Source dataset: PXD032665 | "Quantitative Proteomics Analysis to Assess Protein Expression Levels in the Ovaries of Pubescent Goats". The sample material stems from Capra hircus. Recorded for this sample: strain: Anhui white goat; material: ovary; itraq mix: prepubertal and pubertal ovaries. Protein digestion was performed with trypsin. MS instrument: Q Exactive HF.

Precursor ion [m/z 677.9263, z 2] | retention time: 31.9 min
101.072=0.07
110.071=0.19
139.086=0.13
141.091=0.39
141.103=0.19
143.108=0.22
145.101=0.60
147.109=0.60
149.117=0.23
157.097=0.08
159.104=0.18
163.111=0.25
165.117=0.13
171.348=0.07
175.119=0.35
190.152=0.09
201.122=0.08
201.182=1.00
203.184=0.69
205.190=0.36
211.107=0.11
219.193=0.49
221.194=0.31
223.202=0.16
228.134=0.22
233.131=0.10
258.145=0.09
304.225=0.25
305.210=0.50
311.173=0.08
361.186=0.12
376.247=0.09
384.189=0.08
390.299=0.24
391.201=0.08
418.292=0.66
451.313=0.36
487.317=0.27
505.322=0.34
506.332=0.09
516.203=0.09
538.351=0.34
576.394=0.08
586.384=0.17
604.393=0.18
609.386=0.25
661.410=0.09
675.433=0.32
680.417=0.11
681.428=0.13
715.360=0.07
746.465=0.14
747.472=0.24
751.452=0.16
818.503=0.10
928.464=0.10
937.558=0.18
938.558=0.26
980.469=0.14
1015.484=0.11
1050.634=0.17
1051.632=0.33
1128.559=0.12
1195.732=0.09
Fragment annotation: 451.313 [y1]; 538.351 [y2]; 609.386 [y3]; 680.417 [y4]; 751.452 [y5]; 937.558 [y7]; 418.292 [b1]; 505.322 [b2]; 604.393 [b3]; 675.433 [b4]; 746.465 [b5]; 487.317 [b2-H2O]; 586.384 [b3-H2O]; 390.299 [a1]; 576.394 [a3]; 258.145 [SVA internal]; 305.210 [cleaved tag]
ID: [iTRAQ8plex]-ISVAAASK[iTRAQ8plex] 0.99
Modified residues: an iTRAQ 8-plex tag on the N-terminus and an iTRAQ 8-plex tag on K8 | Molecular formula: C46[13C]14H107N15[15N]2O17 | Monoisotopic mass: 1353.8441 Da | Mass error: -4.5 ppm | Bond coverage: 7 of 7 | From protein: Proteasome subunit beta (PSMB5, A0A452E813) | Species: Capra hircus | Neutral mass: 1353.838 Da